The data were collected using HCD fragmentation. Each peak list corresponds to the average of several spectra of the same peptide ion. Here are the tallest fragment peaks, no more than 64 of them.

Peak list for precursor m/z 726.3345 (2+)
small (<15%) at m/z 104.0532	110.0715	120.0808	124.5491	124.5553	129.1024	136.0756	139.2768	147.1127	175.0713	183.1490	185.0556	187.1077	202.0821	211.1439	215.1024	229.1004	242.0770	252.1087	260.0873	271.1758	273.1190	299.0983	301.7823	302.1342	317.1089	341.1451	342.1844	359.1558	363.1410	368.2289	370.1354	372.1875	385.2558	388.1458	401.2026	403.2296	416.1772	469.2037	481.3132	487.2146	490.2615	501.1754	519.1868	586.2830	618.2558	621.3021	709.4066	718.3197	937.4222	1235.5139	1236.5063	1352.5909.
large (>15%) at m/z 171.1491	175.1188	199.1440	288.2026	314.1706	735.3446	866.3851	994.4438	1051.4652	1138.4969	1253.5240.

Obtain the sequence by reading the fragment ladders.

The neutral mass calculated from the precursor m/z 726.3345 and charge 2+ is 1450.654 Da.

y-ion series, C-terminus onward, starting at 19.018 (water plus a proton):
y1 175.1188: +156.1010 = R
y2 288.2026: +113.0838 = L/I
y3 403.2296: +115.0270 = D
y4 490.2615: +87.0319 = S
y5 621.3021: +131.0406 = M
y6 735.3446: +114.0425 = N
y7 866.3851: +131.0405 = M
y8 937.4222: +71.0371 = A
y9 994.4438: +57.0216 = G
y10 1051.4652: +57.0214 = G
y11 1138.4969: +87.0317 = S
y12 1253.5240: +115.0271 = D
y13 1352.5909: +99.0669 = V
Step from the final y ion to the whole peptide (MH+): 99.07 = V

b series (read from the N-terminus; start 1.007, a proton):
b2 199.1440: +198.1367 = a gap consistent with V + V
b3 314.1706: +115.0266 = D
b4 401.2026: +87.0320 = S
b? 586.2830: +185.0804 = a mass that would fit A + N, or G + Q

Record: peptide VVDSGGAMNMSDIR, matched; mass 1450.654 Da, calculated. The masses do not tell L from I, so that choice is not read from the ladders.

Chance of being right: 0.99
Fragment annotation: y1 = 175.1188, y2 = 288.2026, y3 = 403.2296, y4 = 490.2615, y5 = 621.3021, y6 = 735.3446, y7 = 866.3851, y8 = 937.4222, y9 = 994.4438, y10 = 1051.4652, y11 = 1138.4969, y12 = 1253.5240, y13 = 1352.5909, b2 = 199.1440, b3 = 314.1706, b4 = 401.2026, b7 = 586.2830, y2-NH3 = 271.1758, y6-NH3 = 718.3197, y12-H2O = 1235.5139, y12-NH3 = 1236.5063, y12-H2O^2+ = 618.2558, a2 = 171.1491, internal-VD-CO = 187.1077, internal-SGG = 202.0821, internal-VD = 215.1024, internal-DSG-H2O = 242.0770, internal-DSG = 260.0873, internal-SGGA = 273.1190, internal-VDS = 302.1342, internal-DSGG = 317.1089, internal-VDSG = 359.1558, imm. M = 104.0532